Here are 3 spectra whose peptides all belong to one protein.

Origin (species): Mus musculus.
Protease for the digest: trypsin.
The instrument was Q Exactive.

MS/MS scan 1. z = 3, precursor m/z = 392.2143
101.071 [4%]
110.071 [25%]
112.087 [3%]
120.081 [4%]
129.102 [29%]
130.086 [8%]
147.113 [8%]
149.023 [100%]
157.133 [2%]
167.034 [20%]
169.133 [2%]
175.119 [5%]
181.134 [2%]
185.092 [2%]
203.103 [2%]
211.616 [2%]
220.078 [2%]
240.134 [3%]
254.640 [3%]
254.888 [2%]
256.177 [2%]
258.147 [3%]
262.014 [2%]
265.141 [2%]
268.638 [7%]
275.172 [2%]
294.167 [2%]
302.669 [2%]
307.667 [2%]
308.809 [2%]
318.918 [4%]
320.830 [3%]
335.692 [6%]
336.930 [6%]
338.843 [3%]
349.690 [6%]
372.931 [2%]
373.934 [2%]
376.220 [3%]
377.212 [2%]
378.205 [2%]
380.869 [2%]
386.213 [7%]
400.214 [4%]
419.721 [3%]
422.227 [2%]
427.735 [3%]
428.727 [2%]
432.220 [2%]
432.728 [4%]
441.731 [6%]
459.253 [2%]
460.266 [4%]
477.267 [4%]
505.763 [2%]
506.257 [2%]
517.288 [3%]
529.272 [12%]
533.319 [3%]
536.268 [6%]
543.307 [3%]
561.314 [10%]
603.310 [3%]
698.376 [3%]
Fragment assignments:
mz,ion
101.07,Imm-Q
110.07,Imm-H
112.09,Imm-R-NH3
120.08,b2-NH3²⁺
129.10,y1-H2O
130.09,y1-NH3
147.11,y1
256.18,b2
258.15,y2-NH3
275.17,y2
307.67,y5²⁺
349.69,b6²⁺
376.22,y3
386.21,precursor-H2O³⁺
400.21,b7²⁺
441.73,b8-H2O²⁺
459.25,y4-H2O
460.27,b4
477.27,y4
505.76,b9-H2O²⁺
506.26,b9-NH3²⁺
533.32,a5
543.31,b5-H2O
561.31,b5
698.38,b6
Match: RVFGTHTTQK - high, 99%

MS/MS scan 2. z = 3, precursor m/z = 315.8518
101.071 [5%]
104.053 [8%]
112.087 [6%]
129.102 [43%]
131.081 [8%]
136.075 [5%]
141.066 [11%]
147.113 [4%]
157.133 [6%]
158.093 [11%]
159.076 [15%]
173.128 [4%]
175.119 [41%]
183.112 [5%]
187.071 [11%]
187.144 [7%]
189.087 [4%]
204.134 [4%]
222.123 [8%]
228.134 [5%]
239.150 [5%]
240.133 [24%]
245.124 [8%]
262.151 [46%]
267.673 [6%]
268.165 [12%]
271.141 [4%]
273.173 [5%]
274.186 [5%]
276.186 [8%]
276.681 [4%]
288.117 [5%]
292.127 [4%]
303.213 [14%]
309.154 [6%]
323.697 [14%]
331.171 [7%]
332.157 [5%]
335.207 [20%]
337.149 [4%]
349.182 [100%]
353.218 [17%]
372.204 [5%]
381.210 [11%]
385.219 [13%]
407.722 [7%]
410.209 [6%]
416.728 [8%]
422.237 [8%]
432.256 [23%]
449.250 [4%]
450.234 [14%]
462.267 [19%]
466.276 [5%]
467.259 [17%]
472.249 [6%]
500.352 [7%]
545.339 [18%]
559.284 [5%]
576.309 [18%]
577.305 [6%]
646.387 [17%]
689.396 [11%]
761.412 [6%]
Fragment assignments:
mz,ion
112.09,Imm-R-NH3
157.13,a2
158.09,y1-NH3
175.12,y1
273.17,y4²⁺
288.12,internal ADT
303.21,y2
323.70,y5²⁺
372.20,y6-H2O²⁺
381.21,y6²⁺
407.72,y7-H2O²⁺
416.73,y7²⁺
432.26,y3
545.34,y4
646.39,y5
761.41,y6
Match: LADTLEKR - fairly high, 90%
Probably co-isolated: QKLNLSSR (3+), giving y2 262.15, y3 349.18, y4 462.27, y5 576.31, y6 689.40

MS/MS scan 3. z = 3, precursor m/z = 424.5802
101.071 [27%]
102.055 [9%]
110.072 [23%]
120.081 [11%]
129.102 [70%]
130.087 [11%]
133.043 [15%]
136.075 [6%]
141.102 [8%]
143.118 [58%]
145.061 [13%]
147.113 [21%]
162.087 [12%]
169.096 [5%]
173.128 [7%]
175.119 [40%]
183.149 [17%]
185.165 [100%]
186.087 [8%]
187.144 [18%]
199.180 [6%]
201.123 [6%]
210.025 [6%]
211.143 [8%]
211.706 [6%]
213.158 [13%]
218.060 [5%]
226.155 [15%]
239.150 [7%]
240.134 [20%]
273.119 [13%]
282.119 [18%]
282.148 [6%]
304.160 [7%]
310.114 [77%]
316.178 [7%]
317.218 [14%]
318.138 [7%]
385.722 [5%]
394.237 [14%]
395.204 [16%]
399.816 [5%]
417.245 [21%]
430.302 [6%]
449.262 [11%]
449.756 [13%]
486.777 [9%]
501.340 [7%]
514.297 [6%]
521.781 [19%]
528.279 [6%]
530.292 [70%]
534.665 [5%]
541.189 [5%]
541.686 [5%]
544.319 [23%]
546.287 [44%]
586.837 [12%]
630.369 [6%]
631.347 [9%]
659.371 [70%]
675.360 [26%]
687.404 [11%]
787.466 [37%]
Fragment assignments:
mz,ion
101.07,Imm-Q
102.06,Imm-E
145.06,internal SG
173.13,internal IS-CO
175.12,y1
185.17,a2
186.09,internal GQ
201.12,internal IS
213.16,b2
273.12,internal SGQ
304.16,y2
385.72,y6-NH3²⁺
394.24,y6²⁺
417.25,y3
449.26,y7-H2O²⁺
449.76,y7-NH3²⁺
486.78,y8²⁺
521.78,y9-NH3²⁺
528.28,y4-H2O
530.29,y9²⁺
546.29,y4
586.84,y10²⁺
659.37,y5
787.47,y6
Match: VISGQKLEIER - high, 99%

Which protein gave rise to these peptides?
Kinesin-like protein KIF23 (Kif23, E9Q5G3).

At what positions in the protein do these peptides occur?
RVFGTHTTQK (77-86), LADTLEKR (498-505), VISGQKLEIER (551-561).

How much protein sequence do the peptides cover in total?
29 of 953 residues (3%).